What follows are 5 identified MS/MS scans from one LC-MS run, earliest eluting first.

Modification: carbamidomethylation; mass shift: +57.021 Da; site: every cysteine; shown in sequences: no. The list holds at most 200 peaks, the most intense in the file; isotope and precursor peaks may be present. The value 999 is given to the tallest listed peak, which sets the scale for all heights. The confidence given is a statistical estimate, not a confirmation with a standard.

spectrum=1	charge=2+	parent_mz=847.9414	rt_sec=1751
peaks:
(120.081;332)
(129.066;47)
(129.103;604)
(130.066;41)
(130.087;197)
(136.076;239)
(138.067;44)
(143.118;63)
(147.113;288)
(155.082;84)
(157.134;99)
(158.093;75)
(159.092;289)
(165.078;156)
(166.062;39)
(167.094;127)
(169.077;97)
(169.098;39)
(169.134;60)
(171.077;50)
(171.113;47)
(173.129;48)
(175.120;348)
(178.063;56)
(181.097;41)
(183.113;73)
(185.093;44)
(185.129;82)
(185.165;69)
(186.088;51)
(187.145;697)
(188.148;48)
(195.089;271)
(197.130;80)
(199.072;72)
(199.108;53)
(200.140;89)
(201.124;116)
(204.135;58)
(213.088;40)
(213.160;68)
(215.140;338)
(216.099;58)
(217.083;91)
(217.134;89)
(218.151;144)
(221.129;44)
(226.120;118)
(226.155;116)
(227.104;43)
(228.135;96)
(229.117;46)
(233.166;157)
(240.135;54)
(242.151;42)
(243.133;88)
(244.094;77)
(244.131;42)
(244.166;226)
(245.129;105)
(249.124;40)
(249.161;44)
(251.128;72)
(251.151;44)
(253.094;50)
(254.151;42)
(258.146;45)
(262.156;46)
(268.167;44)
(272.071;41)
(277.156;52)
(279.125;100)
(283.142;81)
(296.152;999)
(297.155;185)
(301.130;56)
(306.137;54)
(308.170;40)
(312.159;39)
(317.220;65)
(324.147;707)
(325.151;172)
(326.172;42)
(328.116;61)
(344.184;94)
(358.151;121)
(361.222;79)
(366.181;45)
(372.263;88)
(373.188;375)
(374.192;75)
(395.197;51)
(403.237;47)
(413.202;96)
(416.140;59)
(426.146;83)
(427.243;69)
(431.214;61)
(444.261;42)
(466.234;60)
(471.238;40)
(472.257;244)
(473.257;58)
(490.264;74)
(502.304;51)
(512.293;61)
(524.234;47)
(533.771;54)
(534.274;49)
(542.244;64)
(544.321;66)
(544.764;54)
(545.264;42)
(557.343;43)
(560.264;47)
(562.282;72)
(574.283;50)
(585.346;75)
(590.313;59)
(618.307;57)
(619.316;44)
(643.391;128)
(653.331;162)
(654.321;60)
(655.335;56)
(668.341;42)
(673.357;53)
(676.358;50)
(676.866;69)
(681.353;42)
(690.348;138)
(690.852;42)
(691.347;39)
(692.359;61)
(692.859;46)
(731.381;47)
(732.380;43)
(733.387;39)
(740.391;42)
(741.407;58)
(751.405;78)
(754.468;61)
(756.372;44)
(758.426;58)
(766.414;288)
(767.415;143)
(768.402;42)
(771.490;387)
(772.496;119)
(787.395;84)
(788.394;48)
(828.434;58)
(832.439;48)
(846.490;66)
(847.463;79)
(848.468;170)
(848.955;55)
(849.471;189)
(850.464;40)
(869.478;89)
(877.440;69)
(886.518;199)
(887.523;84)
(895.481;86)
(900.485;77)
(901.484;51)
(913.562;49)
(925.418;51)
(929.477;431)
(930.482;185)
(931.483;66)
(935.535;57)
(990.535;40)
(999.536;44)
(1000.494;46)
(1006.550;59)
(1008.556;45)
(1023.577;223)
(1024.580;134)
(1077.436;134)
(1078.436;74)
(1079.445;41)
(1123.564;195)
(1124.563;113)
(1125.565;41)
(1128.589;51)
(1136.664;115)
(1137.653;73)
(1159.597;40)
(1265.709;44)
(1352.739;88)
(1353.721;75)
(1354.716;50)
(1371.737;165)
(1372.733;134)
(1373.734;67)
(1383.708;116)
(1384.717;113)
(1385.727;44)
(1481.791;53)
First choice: HWPFQVINEGDKPK
Confidence: 0.90
Mods: none | Molecular formula: C79H115N21O21 | Matched intensity: 30% | Bond coverage: 9 of 13 | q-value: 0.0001 | Protein's organism: Cavia porcellus | Measured neutral mass: 1693.868 Da | Order not fixed by the main ion series: H1-W2, P3-Q5, G10-D11
Ions assigned: [(147.11, "y1"), (244.17, "y2"), (372.26, "y3"), (544.32, "y5"), (673.36, "y6"), (787.40, "y7"), (900.49, "y8"), (999.54, "y9"), (1371.74, "y12"), (324.15, "b2"), (129.10, "y1-18"), (130.09, "y1-17"), (226.16, "y2-18"), (655.34, "y6-18"), (1353.72, "y12-18"), (306.14, "b2-18"), (296.15, "a2"), (373.19, "int. PFQ"), (416.14, "int. NEGD"), (472.26, "int. PFQV"), (585.35, "int. PFQVI"), (120.08, "immonium F"), (159.09, "immonium W"), (297.16, "a2 iso1"), (325.15, "b2 iso1"), (374.19, "int. PFQ iso1"), (473.26, "int. PFQV iso1"), (788.39, "y7 iso1"), (901.48, "y8 iso1"), (1354.72, "y12-18 iso1"), (1372.73, "y12 iso1"), (1373.73, "y12 iso2")]

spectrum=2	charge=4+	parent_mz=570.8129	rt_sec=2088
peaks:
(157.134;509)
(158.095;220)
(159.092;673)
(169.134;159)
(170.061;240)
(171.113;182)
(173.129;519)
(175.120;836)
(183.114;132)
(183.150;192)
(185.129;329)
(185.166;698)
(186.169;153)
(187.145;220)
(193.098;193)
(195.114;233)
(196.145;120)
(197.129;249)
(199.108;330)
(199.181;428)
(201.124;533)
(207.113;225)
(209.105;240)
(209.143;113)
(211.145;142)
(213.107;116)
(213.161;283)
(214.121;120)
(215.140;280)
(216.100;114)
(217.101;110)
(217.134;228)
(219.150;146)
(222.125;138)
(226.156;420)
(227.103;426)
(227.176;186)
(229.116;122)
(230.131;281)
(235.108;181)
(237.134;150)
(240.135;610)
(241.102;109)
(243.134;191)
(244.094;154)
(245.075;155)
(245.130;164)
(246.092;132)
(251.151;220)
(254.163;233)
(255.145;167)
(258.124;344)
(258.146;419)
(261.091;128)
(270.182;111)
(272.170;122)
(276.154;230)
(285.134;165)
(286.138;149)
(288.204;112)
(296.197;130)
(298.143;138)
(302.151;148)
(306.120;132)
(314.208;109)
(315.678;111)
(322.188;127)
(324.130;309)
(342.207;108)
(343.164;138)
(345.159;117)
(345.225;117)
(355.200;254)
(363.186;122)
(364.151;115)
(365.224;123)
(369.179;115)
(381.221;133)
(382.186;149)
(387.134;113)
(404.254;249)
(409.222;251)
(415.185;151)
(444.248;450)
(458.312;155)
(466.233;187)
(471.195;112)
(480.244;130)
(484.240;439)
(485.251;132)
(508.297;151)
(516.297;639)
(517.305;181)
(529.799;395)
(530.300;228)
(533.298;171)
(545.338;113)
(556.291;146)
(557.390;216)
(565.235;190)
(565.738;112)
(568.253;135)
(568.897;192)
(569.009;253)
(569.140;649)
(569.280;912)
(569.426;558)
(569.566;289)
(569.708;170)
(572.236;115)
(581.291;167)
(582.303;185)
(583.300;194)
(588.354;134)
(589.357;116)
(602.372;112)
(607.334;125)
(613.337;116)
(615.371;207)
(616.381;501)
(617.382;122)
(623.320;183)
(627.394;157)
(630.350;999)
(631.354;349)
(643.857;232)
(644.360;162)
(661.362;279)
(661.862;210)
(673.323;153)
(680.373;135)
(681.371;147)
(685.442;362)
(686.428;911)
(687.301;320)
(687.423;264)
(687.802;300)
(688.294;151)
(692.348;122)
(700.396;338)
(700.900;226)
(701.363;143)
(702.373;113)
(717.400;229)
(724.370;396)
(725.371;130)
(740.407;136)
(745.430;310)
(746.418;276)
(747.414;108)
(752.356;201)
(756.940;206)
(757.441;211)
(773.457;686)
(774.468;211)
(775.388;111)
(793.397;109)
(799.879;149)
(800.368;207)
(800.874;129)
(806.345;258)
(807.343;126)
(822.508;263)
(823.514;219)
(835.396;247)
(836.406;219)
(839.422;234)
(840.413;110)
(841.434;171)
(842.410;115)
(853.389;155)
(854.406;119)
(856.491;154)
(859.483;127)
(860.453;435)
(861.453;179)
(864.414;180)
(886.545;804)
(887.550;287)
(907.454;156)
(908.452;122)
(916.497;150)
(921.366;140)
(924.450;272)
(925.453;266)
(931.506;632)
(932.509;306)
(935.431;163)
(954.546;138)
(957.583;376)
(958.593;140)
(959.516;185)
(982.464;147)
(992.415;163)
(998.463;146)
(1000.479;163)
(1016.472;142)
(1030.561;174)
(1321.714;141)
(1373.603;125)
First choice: ALEEAGFKLPCELHQVIVAR
Confidence: 0.90
Mods: only the fixed ones | Molecular formula: C102H166N28O29S | Matched intensity: 9% | Bond coverage: 10 of 19 | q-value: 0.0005 | Protein's organism: Cavia porcellus | Measured neutral mass: 2279.222 Da | Order not fixed by the main ion series: A1-L2, A5-L9, P10-E12, V18-A19
Ions assigned: [(175.12, "y1"), (345.23, "y3"), (458.31, "y4"), (557.39, "y5"), (685.44, "y6"), (822.51, "y7"), (1321.71, "y11"), (661.36, "y11^2"), (613.34, "y16^3"), (185.13, "b2"), (959.52, "b9"), (673.32, "b12^2"), (158.10, "y1-17"), (157.13, "a2"), (661.86, "y11^2 iso1"), (823.51, "y7 iso1")]

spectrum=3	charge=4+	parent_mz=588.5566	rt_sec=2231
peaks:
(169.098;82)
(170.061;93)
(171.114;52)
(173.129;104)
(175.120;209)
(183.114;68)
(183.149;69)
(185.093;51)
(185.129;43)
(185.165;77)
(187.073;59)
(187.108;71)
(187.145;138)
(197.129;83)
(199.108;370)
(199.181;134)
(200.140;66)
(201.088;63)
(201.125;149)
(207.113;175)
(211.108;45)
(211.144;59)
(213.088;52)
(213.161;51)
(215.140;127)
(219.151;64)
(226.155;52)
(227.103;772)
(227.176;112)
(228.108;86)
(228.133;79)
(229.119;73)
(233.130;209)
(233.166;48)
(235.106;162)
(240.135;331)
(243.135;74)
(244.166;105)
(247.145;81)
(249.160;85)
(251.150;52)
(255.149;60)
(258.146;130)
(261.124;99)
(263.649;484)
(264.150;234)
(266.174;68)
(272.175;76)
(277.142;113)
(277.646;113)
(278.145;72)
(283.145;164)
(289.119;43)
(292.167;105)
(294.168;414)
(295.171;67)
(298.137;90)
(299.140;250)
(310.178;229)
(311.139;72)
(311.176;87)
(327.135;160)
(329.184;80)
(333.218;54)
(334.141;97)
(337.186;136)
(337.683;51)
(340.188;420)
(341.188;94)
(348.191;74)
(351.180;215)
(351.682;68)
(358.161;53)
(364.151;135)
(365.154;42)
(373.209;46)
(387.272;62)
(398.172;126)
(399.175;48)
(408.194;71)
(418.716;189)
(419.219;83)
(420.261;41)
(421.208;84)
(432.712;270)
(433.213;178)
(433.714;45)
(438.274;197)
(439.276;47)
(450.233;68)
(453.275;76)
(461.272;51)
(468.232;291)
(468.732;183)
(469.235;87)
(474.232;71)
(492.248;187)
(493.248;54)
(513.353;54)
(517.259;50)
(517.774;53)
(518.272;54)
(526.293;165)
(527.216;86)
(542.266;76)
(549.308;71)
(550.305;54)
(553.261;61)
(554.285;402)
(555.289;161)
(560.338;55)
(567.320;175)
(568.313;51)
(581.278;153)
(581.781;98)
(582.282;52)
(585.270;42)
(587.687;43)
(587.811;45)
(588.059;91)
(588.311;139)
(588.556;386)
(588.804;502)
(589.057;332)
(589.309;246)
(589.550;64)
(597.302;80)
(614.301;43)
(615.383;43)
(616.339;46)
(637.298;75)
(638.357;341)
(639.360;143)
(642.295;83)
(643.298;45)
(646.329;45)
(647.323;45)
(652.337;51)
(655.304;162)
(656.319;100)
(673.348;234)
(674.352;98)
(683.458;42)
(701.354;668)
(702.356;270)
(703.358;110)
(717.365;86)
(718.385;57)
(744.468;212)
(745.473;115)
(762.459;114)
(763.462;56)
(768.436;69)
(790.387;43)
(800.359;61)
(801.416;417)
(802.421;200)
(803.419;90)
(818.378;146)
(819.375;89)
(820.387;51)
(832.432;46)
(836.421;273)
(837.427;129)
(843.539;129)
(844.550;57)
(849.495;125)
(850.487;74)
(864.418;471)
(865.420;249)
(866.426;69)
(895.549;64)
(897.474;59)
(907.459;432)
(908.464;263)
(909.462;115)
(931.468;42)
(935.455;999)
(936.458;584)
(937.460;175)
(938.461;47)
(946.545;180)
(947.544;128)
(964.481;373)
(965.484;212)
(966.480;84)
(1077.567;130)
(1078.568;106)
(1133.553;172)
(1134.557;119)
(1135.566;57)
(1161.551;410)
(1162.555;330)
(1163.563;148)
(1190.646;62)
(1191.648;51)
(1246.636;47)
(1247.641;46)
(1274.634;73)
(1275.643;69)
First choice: RHPYFYAPELLYYAEKYK
Confidence: 0.99
Mods: none | Molecular formula: C116H159N25O28 | Matched intensity: 57% | Bond coverage: 13 of 17 | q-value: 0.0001 | Protein's organism: Cavia porcellus | Measured neutral mass: 2350.197 Da | Order not fixed by the main ion series: R1-H2, P3-Y4, P8-E9, Y17-K18
Ions assigned: [(310.18, "y2"), (438.27, "y3"), (567.32, "y4"), (638.36, "y5"), (801.42, "y6"), (964.48, "y7"), (1077.57, "y8"), (1190.65, "y9"), (294.17, "b2"), (554.29, "b4"), (701.35, "b5"), (351.18, "b5^2"), (864.42, "b6"), (432.71, "b6^2"), (935.46, "b7"), (468.23, "b7^2"), (1161.55, "b9"), (581.28, "b9^2"), (1274.63, "b10"), (292.17, "y2-18"), (420.26, "y3-18"), (549.31, "y4-18"), (474.23, "y7-17^2"), (277.14, "b2-17"), (373.21, "b3-18"), (187.11, "b3-18^2"), (266.17, "a2"), (526.29, "a4"), (836.42, "a6"), (907.46, "a7"), (1133.55, "a9"), (1246.64, "a10"), (588.56, "precursor^4"), (329.18, "int. AEK"), (340.19, "int. PEL"), (364.15, "int. YAE"), (398.17, "int. YYA"), (408.19, "int. PYF"), (421.21, "int. EKY"), (453.28, "int. PELL"), (492.25, "int. YAEK"), (527.22, "int. YYAE"), (616.34, "int. PELLY"), (642.30, "int. PYFYA"), (295.17, "b2 iso1"), (341.19, "int. PEL iso1"), (351.68, "b5^2 iso1"), (365.15, "int. YAE iso1"), (399.18, "int. YYA iso1"), (433.21, "b6^2 iso1"), (433.71, "b6^2 iso2"), (439.28, "y3 iso1"), (468.73, "b7^2 iso1"), (469.24, "b7^2 iso2"), (493.25, "int. YAEK iso1"), (555.29, "b4 iso1"), (581.78, "b9^2 iso1"), (582.28, "b9^2 iso2"), (588.80, "precursor^4 iso1"), (589.06, "precursor^4 iso2"), (589.31, "precursor^4 iso3"), (639.36, "y5 iso1"), (643.30, "int. PYFYA iso1"), (702.36, "b5 iso1"), (703.36, "b5 iso2"), (802.42, "y6 iso1"), (803.42, "y6 iso2"), (837.43, "a6 iso1"), (865.42, "b6 iso1"), (866.43, "b6 iso2"), (908.46, "a7 iso1"), (909.46, "a7 iso2"), (936.46, "b7 iso1"), (937.46, "b7 iso2"), (938.46, "b7 iso3"), (965.48, "y7 iso1"), (966.48, "y7 iso2"), (1078.57, "y8 iso1"), (1134.56, "a9 iso1"), (1135.57, "a9 iso2"), (1162.56, "b9 iso1"), (1163.56, "b9 iso2"), (1191.65, "y9 iso1"), (1247.64, "a10 iso1"), (1275.64, "b10 iso1")]

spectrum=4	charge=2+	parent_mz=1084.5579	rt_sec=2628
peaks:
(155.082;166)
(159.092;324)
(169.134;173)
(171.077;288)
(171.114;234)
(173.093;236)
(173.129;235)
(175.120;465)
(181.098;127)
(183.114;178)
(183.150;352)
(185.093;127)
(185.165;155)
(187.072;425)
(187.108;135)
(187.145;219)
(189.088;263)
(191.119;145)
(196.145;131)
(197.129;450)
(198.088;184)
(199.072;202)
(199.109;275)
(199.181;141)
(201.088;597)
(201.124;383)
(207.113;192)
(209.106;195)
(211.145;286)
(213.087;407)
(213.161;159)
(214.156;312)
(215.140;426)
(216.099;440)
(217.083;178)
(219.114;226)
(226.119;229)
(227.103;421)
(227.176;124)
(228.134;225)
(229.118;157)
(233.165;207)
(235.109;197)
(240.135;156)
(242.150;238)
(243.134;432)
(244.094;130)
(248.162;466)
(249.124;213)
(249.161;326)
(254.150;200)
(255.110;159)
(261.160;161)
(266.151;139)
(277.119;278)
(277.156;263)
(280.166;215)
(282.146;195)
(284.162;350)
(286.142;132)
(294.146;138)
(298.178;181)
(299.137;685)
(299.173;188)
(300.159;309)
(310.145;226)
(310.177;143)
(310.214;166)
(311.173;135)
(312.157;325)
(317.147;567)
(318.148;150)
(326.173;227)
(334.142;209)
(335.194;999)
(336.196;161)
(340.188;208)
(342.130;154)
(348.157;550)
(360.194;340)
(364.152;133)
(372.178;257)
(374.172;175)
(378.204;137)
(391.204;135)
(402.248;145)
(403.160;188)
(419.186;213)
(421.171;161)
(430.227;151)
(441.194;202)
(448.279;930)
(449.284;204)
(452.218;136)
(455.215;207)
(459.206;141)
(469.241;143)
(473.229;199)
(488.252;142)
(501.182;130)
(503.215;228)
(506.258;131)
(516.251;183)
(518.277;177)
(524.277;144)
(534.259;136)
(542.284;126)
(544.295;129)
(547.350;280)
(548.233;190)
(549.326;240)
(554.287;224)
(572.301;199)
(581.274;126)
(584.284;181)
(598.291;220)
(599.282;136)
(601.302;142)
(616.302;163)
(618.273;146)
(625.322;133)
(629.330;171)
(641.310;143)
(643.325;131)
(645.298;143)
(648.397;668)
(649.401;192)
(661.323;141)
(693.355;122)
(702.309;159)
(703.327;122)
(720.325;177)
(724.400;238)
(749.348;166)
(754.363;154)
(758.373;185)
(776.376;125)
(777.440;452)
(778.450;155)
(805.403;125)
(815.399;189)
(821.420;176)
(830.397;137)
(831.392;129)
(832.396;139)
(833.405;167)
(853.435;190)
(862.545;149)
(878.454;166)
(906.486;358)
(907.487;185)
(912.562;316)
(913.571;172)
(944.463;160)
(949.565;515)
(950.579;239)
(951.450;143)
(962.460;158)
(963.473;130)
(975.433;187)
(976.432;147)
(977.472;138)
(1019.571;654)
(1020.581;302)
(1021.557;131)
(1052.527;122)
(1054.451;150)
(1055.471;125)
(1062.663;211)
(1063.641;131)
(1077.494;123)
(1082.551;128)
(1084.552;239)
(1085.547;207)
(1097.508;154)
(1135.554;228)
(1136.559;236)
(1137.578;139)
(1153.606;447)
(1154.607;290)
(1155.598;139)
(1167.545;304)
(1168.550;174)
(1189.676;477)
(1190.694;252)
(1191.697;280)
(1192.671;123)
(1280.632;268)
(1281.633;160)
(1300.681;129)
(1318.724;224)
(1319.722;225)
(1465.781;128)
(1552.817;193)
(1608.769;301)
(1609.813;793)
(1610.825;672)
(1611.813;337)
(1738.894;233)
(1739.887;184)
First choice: TSQIGESFEGILEETVISTK
Confidence: 0.99
Mods: none | Molecular formula: C94H154N22O36 | Matched intensity: 27% | Bond coverage: 15 of 19 | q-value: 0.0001 | Protein's organism: Cavia porcellus | Measured neutral mass: 2167.101 Da | Order not fixed by the main ion series: T1-S2, G5-E6, G10-I11, T19-K20
Ions assigned: [(248.16, "y2"), (335.19, "y3"), (448.28, "y4"), (547.35, "y5"), (648.40, "y6"), (777.44, "y7"), (906.49, "y8"), (1019.57, "y9"), (1189.68, "y11"), (1318.72, "y12"), (1465.78, "y13"), (1552.82, "y14"), (1738.89, "y16"), (189.09, "b2"), (317.15, "b3"), (430.23, "b4"), (616.30, "b6"), (703.33, "b7"), (724.40, "y13-18^2"), (171.08, "b2-18"), (299.14, "b3-18"), (469.24, "b5-18"), (598.29, "b6-18"), (832.40, "b8-18"), (1084.55, "precursor^2"), (282.15, "int. IGE-18"), (299.17, "int. QIG"), (300.16, "int. IGE"), (334.14, "int. FEG"), (364.15, "int. ESF"), (372.18, "int. LEE"), (473.23, "int. LEET"), (318.15, "b3 iso1"), (336.20, "y3 iso1"), (449.28, "y4 iso1"), (649.40, "y6 iso1"), (778.45, "y7 iso1"), (907.49, "y8 iso1"), (1020.58, "y9 iso1"), (1319.72, "y12 iso1"), (1739.89, "y16 iso1")]

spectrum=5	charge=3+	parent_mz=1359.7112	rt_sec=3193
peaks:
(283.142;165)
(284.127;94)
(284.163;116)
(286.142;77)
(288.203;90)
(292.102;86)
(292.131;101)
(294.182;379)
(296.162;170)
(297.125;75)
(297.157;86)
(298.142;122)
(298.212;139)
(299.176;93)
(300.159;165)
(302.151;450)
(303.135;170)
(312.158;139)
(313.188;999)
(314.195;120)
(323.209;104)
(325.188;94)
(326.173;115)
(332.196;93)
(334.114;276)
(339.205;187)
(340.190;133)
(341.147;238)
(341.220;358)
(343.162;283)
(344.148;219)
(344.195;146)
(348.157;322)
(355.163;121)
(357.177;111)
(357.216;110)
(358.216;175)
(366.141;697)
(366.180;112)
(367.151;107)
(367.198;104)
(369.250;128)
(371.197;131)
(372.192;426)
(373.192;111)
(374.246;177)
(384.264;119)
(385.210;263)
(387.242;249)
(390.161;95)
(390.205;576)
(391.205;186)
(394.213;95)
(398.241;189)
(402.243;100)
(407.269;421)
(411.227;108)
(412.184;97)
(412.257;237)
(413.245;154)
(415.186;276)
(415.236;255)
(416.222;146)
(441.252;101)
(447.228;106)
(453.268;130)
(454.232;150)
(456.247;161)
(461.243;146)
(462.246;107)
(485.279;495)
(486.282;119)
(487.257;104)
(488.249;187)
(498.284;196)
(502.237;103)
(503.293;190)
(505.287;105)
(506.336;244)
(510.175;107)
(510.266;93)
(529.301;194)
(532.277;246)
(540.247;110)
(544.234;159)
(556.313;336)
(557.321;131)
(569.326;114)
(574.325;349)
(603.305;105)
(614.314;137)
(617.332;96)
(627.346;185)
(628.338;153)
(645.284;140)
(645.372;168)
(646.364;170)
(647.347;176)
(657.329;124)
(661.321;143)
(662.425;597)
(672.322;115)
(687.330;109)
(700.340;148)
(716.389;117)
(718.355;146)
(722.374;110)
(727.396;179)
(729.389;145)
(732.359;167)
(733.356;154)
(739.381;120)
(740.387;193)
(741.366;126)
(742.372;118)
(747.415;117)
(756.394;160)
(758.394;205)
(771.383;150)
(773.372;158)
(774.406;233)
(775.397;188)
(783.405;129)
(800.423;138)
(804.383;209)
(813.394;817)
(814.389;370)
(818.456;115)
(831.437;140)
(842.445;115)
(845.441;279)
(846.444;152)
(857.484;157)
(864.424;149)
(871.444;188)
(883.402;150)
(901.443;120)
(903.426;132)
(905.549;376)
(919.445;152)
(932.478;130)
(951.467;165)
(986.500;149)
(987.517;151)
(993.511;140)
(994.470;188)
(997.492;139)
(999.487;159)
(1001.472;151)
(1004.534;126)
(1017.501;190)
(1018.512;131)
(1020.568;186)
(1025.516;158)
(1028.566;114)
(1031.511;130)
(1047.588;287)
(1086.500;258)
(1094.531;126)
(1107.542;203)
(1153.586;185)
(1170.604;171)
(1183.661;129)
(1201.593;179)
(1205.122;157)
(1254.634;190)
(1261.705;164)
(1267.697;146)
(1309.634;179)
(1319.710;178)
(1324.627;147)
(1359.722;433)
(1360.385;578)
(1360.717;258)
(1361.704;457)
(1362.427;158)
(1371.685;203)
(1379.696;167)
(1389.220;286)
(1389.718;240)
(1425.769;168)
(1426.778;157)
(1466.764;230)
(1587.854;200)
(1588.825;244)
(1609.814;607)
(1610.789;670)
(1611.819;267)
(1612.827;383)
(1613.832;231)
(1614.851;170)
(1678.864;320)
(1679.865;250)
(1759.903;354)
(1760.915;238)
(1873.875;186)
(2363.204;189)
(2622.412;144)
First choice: EFLLAAEAIDDIPFGITSNSNVFSTYQLDKDGVVLFK
Confidence: 0.90
Mods: none | Molecular formula: C188H286N42O59 | Matched intensity: 27% | Bond coverage: 14 of 36 | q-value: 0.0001 | Protein's organism: Cavia porcellus | Measured neutral mass: 4076.112 Da | Order not fixed by the main ion series: E1-L3, I9-V22, F23-Y26, Q27-L28, K30-D31, G32-V33, F36-K37
Ions assigned: [(294.18, "y2"), (407.27, "y3"), (506.34, "y4"), (662.43, "y6"), (905.55, "y8"), (1020.57, "y9"), (1261.71, "y11"), (1759.90, "y15"), (390.21, "b3"), (503.29, "b4"), (574.33, "b5"), (645.37, "b6"), (774.41, "b7"), (845.44, "b8"), (323.21, "y6-17^2"), (1379.70, "y25-18^2"), (372.19, "b3-18"), (485.28, "b4-18"), (556.31, "b5-18"), (627.35, "b6-18"), (756.39, "b7-18"), (298.21, "int. LLA"), (300.16, "int. AID"), (302.15, "int. PFG"), (326.17, "int. DIP"), (343.16, "int. AAEA"), (344.15, "int. IDD"), (357.18, "int. QLD"), (357.22, "int. LDK"), (358.22, "int. IPF"), (369.25, "int. LLAA"), (371.20, "int. DGVV"), (374.25, "int. FLL"), (385.21, "int. LAAE"), (390.16, "int. TSNS"), (415.19, "int. AIDD"), (415.24, "int. IPFG"), (373.19, "b3-18 iso1"), (391.21, "b3 iso1"), (486.28, "b4-18 iso1"), (557.32, "b5-18 iso1"), (846.44, "b8 iso1"), (1760.92, "y15 iso1")]

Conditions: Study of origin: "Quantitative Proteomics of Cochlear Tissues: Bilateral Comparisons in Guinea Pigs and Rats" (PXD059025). Species listed for the study: Rattus norvegicus and Cavia porcellus. Digestion: trypsin. Spectra were acquired by HCD fragmentation; the instrument was Q Exactive.